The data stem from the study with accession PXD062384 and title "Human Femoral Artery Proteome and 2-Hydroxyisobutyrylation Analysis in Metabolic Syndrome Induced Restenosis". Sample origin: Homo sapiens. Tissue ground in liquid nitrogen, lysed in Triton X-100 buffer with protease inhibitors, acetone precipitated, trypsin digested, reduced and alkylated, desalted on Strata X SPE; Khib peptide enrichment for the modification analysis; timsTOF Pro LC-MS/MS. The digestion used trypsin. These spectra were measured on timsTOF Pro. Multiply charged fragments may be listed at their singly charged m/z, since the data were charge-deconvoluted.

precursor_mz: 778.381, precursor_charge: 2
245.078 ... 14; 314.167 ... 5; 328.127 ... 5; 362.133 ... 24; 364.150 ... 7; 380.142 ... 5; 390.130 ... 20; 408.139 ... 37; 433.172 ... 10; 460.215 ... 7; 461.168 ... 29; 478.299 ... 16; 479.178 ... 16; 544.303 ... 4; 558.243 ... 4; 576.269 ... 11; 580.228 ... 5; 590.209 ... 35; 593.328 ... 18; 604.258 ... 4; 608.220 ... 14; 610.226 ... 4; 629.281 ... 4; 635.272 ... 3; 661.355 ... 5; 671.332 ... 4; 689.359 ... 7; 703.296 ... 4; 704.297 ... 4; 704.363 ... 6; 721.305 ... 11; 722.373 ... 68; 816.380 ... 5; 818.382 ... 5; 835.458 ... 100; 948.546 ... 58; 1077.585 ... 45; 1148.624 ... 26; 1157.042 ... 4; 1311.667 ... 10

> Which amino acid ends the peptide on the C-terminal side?
Lysine, i.e. K.

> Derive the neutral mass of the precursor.
With 1.00728 as the proton mass, (m/z − 1.00728) × 2 = 1554.747 Da.

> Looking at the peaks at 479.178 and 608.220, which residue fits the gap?
Observed difference: 129.042. Matching residue: glutamate (E). Residue mass: 129.043.

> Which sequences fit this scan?
EN[Deamidated]YAELLEDAFLK 95%

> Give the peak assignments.
245.078 [b2], 364.150 [int YAE], 380.142 [a3], 390.130 [b3-H2O], 408.139 [b3], 461.168 [b4-H2O], 478.299 [y4], 479.178 [b4], 580.228 [a5], 590.209 [b5-H2O], 593.328 [y5], 608.220 [b5], 703.296 [b6-H2O], 704.363 [y6-H2O], 721.305 [b6], 722.373 [y6], 816.380 [b7-H2O], 835.458 [y7], 948.546 [y8], 1077.585 [y9], 1148.624 [y10], 1311.667 [y11]

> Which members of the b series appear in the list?
b2, b3, b4, b5 and b6.